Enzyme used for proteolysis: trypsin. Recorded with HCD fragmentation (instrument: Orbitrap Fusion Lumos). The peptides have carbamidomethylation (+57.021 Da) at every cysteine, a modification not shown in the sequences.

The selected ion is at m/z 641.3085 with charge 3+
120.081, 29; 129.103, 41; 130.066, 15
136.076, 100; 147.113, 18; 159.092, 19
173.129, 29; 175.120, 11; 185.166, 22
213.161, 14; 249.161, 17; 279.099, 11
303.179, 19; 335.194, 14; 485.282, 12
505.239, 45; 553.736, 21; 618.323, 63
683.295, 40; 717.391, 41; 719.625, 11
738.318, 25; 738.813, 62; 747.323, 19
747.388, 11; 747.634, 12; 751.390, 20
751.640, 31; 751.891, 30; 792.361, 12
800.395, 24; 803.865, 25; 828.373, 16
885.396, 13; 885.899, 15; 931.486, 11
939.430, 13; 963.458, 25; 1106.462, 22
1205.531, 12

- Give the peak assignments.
  136.076: Y immonium; 175.120: y1; 303.179: y3; 505.239: y5; 553.736: b9++; 618.323: y6; 717.391: y7; 828.373: b7; 931.486: y9; 1106.462: b9; 1205.531: b10

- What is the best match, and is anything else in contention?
  YGHEPMIYDVVISDGAR
Certainty: 0.99